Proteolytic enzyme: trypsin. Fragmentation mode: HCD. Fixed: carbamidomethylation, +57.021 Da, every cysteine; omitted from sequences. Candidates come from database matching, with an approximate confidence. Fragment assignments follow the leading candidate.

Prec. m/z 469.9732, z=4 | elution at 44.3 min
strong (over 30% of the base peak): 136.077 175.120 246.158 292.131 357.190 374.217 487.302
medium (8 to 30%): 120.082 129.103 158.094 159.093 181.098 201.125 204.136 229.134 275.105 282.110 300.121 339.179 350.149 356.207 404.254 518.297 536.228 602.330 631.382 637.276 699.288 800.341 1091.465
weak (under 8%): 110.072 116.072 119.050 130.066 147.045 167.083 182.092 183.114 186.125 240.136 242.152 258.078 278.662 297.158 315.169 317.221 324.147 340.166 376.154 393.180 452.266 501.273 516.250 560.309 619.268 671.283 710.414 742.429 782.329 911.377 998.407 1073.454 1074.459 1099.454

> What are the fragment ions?
  175.120 y1
  246.158 y2
  374.217 y3
  487.302 y4
  602.330 y5
  292.131 b2
  393.180 b3
  1091.465 b8
  158.094 y1-NH3
  229.134 y2-NH3
  356.207 y3-H2O
  357.190 y3-NH3
  275.105 b2-NH3
  376.154 b3-NH3
  911.377 b7-NH3
  1073.454 b8-H2O
  242.152 internal LQ
  282.110 internal PSD-H2O
  300.121 internal PSD
  324.147 internal HW
  350.149 internal PDH
  536.228 internal PDHW
  699.288 internal PDHWY
  110.072 Imm-H
  136.077 Imm-Y
  159.093 Imm-W
  1074.459 b8-H2O M+1

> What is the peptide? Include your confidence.
YQTPDHWYPSDLQAR
Chance of being right: 99%